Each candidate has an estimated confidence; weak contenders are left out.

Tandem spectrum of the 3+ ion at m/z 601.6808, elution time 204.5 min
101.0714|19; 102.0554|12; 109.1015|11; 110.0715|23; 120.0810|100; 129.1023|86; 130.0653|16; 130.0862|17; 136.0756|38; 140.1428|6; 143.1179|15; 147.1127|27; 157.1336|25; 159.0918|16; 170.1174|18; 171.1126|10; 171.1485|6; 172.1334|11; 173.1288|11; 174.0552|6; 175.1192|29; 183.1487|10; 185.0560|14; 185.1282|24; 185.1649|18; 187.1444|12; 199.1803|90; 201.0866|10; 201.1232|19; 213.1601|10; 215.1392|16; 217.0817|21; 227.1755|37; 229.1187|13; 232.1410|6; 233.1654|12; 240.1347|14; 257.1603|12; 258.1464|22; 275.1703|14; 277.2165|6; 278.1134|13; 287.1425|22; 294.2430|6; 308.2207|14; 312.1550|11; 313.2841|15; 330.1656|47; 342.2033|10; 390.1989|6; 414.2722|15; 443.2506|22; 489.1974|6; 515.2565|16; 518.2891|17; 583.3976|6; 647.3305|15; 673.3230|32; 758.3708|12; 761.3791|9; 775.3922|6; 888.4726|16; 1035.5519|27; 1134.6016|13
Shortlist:
* LLTDILVFLQEKDQK | almost certain
Molecular formula: C83H139N19O25 | Calculated mass: 1802.0190 Da | Precursor error: +0.9 ppm | Intensity explained: 52% | Cleavages seen: 11 of 14 | Protein's organism: Homo sapiens
Matched peaks: [(101.0714, "immonium Q"), (102.0554, "immonium E"), (120.0810, "immonium F"), (129.1023, "y1-H2O"), (130.0862, "y1-NH3"), (147.1127, "y1"), (199.1803, "a2"), (227.1755, "b2"), (257.1603, "y2-H2O"), (258.1464, "y2-NH3"), (275.1703, "y2"), (312.1550, "LTD-H2O internal"), (330.1656, "LTD internal"), (342.2033, "DIL internal"), (390.1989, "y3"), (443.2506, "b4"), (518.2891, "y4"), (647.3305, "y5"), (758.3708, "y6-NH3"), (775.3922, "y6"), (888.4726, "y7"), (1035.5519, "y8"), (1134.6016, "y9")]

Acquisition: Taxonomy: Homo sapiens. Sample details: material: peripheral blood mononuclear cells; treatment: untreated control; extract: nuclear proteins; method: Q Exactive LC-MS/MS. Which fragmentation method? HCD.